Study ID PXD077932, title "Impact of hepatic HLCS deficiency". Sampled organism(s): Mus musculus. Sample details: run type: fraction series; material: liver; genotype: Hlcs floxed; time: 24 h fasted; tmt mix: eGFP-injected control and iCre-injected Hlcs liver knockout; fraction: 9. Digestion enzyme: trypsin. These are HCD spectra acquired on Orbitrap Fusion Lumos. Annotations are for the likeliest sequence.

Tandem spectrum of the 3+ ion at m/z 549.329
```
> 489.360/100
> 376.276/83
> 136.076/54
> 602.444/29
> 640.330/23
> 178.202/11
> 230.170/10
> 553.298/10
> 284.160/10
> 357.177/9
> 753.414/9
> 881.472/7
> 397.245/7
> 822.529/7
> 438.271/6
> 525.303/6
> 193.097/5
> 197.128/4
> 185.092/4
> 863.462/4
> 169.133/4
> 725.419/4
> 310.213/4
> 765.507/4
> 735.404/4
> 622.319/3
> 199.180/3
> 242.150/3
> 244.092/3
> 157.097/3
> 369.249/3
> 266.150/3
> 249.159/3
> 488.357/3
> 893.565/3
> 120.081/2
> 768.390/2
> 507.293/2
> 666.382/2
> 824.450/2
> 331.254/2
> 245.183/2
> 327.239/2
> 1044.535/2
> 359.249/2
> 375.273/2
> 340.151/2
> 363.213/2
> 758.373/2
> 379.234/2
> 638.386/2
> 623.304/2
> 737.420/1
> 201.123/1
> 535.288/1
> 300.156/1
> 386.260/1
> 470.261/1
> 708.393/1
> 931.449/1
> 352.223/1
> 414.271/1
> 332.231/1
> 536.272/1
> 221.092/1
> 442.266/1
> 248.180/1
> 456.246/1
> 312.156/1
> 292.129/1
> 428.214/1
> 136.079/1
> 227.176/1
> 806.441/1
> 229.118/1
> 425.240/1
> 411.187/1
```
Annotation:
376.276  y1 +K[TMT6plex]
489.360  y2 +L
245.183  y2(2+)
602.444  y3 +L
765.507  y4 +Y
822.529  y5 +G
893.565  y6 +A
185.092  b2 +SP
284.160  b3 +V
397.245  b4 +L
525.303  b5 +Q
640.330  b6 +D
753.414  b7 +I
824.450  b8 +A
881.472  b9 +G
1044.535  b10 +Y
359.249  y1-17
266.150  b3-18
379.234  b4-18
507.293  b5-18
622.319  b6-18
623.304  b6-17
735.404  b7-18
806.441  b8-18
863.462  b9-18
157.097  a2
369.249  a4
725.419  a7
169.133  int PV-28
193.097  int GY-28
197.128  int PV
199.180  int LL-28
201.123  int DI-28
221.092  int GY
227.176  int LL
229.118  int DI
242.150  int LQ
244.092  int QD
292.129  int AGY
300.156  int DIA
310.213  int PVL
357.177  int LQD
428.214  int QDIA
438.271  int PVLQ
456.246  int VLQD
470.261  int LQDI
553.298  int PVLQD
666.382  int PVLQDI
136.076  Imm-Y
230.170  whole tag
Best candidate: SPVLQDIAGYLLK[TMT6plex]
Probability correct: 0.99
Next best: nothing close
Modifications: a TMT 6/10/11-plex tag on K13 | Formula: C74[13C]4H129N16[15N]O21 | Monoisotopic mass: 1644.9653 Da | Explained intensity: 90% | Bonds covered: 11 of 12 | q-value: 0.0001 | Protein's organism: Mus musculus | Precursor neutral mass: 1644.965 Da